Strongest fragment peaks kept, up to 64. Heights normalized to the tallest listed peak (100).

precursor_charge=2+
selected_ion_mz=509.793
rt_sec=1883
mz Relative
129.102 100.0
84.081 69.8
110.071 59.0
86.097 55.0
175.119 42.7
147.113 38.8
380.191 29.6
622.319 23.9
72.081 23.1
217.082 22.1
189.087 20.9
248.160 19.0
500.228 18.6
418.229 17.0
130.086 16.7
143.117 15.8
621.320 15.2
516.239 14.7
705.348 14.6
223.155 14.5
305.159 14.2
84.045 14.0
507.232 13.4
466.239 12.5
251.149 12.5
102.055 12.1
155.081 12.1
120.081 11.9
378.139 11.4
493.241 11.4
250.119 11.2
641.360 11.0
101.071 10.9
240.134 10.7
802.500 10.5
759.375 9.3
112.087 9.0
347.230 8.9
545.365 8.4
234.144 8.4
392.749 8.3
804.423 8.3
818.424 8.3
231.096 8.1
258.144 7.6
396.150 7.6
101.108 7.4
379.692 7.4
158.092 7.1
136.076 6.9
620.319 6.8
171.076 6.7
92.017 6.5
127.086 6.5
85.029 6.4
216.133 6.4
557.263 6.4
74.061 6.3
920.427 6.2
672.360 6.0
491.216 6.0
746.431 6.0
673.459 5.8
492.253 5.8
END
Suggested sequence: SEEKVVVTK (prob. 0.99)
Modified residues: none | Intensity explained: 39%
Fragment annotation:
y1 147.113
y2 248.160
y3 347.230
y5 545.365
y6 673.459
y7 802.500
b2 217.082
b6 672.360
y1-18 129.102
y1-17 130.086
y7-18^2+ 392.749
a2 189.087
imm. V 72.081
imm. T 74.061
imm. E-18 84.045
imm. K-17 84.081
imm. K 101.108
imm. E 102.055

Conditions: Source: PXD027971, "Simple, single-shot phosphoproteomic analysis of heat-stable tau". The study covers Macaca mulatta and Rattus norvegicus. Recorded for this sample: material: dorsolateral prefrontal cortex; time: 25.3 years of age; age group: aged; extract: heat-stable fraction, total lysate (unenriched). Digestion was done with trypsin. What were the spectra measured on? Q Exactive.